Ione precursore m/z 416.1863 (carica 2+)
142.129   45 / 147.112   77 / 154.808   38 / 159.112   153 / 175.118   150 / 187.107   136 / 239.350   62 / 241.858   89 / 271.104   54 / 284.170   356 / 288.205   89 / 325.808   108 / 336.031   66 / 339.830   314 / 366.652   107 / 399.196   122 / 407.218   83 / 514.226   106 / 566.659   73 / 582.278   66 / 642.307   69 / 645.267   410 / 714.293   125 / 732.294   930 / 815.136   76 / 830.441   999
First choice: VSMDDHK [confident]
Formula: C33H54N10O13S | Precursor error: -1.4 ppm | Bonds covered: 6 of 6 | Protein's organism: Homo sapiens | Peptide ends: one end was not made by the enzyme | Order taken from the database: none
Labelled peaks:
142.129   45 = n/a / 147.112   77 = y1 / 154.808   38 = n/a / 159.112   153 = a2 / 175.118   150 = n/a / 187.107   136 = b2 / 239.350   62 = n/a / 241.858   89 = n/a / 271.104   54 = n/a / 284.170   356 = y2 / 288.205   89 = n/a / 325.808   108 = n/a / 336.031   66 = n/a / 339.830   314 = n/a / 366.652   107 = y6++ / 399.196   122 = y3 / 407.218   83 = n/a / 514.226   106 = y4 / 566.659   73 = n/a / 582.278   66 = n/a / 642.307   69 = n/a / 645.267   410 = y5 / 714.293   125 = y6-H2O / 732.294   930 = y6 / 815.136   76 = n/a / 830.441   999 = n/a

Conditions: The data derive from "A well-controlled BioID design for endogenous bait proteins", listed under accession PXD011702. The sample was taken from Homo sapiens. Sample conditions: strain: HCT116; material: cells; treatment: doxorubicin and biotin; dose: doxorubicin 1 µM; biotin 50 µM; time: 24 h; medium: McCoy's 5A with dialyzed FBS; extract: streptavidin enrichment of biotinylated proteins. Cleavage enzyme: trypsin. Analysis was carried out on Q Exactive. Processing: isotope clusters collapsed and converted to charge 1; other peaks left as measured.